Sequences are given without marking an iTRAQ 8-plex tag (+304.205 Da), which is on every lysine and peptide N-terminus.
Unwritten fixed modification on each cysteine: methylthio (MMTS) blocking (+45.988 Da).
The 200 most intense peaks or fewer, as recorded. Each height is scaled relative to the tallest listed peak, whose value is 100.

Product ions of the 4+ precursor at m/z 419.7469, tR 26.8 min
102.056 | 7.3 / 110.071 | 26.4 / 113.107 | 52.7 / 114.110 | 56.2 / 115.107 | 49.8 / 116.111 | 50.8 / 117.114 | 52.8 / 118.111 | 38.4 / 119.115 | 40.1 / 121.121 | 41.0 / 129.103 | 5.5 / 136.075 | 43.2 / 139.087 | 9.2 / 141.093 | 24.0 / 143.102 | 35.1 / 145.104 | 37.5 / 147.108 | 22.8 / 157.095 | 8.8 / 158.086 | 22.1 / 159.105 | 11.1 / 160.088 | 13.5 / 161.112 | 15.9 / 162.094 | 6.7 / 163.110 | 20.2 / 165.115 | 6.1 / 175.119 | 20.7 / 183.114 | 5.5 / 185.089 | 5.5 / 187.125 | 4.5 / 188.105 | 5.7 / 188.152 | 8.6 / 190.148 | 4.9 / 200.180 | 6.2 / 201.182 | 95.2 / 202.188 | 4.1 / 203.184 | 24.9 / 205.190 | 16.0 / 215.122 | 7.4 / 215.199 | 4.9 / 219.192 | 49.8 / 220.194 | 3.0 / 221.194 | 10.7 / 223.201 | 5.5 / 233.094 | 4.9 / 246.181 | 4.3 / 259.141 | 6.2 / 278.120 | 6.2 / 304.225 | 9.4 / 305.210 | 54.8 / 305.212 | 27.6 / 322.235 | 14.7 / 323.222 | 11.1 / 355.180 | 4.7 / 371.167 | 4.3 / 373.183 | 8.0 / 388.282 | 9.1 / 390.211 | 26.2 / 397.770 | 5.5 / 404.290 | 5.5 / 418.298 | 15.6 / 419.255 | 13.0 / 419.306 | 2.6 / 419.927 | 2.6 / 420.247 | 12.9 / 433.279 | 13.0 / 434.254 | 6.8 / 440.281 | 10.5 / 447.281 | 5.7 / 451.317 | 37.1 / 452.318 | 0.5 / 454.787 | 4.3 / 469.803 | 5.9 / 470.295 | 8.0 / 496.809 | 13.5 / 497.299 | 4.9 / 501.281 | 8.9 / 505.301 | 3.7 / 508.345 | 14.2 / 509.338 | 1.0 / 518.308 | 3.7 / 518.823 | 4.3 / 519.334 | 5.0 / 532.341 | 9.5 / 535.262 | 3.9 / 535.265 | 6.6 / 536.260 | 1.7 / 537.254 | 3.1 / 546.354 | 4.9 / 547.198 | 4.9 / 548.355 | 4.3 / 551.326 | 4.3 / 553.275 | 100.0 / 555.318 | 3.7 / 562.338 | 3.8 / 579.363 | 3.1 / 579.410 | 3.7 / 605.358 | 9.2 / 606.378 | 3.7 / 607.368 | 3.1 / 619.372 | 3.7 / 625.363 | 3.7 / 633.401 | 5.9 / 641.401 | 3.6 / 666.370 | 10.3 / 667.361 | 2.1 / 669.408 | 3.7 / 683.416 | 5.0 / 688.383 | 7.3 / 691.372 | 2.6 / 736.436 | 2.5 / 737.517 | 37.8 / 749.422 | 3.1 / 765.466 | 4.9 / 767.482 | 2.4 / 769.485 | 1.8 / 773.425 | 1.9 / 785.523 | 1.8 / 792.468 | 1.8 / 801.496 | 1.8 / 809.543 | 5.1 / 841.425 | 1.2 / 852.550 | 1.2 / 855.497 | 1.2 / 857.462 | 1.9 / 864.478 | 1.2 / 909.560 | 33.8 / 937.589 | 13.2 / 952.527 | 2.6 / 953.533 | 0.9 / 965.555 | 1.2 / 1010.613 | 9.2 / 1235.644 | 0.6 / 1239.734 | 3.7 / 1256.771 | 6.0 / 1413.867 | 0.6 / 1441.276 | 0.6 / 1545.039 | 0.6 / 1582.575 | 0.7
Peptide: KGDTIYNTR
Confidence in the match: 99%
Modified residues: only the fixed ones
Calculated mass: 1674.9514 Da
Error: +4.2 ppm
Backbone bonds with an ion: 7 of 8
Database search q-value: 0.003
From protein: Elongation factor G, mitochondrial (GFM1, Q96RP9)
Position in protein: 380-388
Species: Homo sapiens
Residues whose order the peaks leave open: N7-T8
Identified fragments:
ion	m/z
reporter	113.107
reporter	114.110
reporter	115.107
reporter	116.111
reporter	117.114
reporter	118.111
reporter	119.115
reporter	121.121
Imm-Y	136.075
y1	175.119
y2-NH3	259.141
whole tag	305.212
y3-NH3	373.183
y3	390.211
b2++	397.770
b4-H2O++	496.809
b4-NH3++	497.299
y4-H2O	535.262
y4	553.275
b1	737.517
b3	909.560
b4	1010.613

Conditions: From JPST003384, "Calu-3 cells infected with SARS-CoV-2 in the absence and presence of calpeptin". The biological source of the sample is Homo sapiens. Digestion enzyme: trypsin. Spectrometer: TripleTOF 5600.